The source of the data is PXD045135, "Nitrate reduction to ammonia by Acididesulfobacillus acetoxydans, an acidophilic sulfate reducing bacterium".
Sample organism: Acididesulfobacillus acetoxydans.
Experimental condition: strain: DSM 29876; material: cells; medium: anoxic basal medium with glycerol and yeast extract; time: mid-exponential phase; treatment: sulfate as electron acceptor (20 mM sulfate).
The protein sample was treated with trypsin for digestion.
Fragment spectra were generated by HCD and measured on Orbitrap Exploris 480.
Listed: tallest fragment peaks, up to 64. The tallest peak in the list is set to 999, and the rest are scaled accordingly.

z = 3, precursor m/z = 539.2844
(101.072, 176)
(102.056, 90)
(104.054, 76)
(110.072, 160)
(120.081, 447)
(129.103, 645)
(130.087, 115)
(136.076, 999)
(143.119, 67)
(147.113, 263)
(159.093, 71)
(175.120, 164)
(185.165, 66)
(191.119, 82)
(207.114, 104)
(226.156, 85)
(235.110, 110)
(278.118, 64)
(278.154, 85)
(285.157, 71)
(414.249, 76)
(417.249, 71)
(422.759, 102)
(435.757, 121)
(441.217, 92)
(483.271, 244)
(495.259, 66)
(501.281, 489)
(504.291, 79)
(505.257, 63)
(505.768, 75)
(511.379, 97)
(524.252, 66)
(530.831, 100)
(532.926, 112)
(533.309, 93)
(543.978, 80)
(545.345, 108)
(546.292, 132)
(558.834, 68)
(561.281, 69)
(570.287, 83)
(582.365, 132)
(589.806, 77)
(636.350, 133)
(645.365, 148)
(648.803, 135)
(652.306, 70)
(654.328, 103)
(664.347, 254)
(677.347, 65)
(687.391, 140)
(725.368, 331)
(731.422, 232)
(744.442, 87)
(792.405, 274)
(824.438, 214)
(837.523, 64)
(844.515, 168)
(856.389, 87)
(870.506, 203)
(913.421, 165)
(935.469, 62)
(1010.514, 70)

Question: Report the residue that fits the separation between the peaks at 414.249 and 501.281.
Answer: The observed gap, 87.032, agrees with the residue mass of serine (S), 87.032.

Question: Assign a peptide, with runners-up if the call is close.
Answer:
* RGSLSYQVANVYMK, 99%

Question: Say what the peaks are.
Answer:
101.072 → imm(Q)
104.054 → imm(M)
129.103 → y1-H2O
130.087 → y1-NH3
136.076 → imm(Y)
147.113 → y1
278.154 → y2
285.157 → int(VAN)
414.249 → b4
441.217 → y3
483.271 → b5-H2O
501.281 → b5
636.350 → a6
654.328 → y5
664.347 → b6
725.368 → y6
792.405 → b7
824.438 → y7
935.469 → y8-NH3
Likely also present: KLFQAGVPKVEIER/3 at m/z 538.66, with y1 175.120, y3 417.249, y4 546.292, b7 744.442, y7 870.506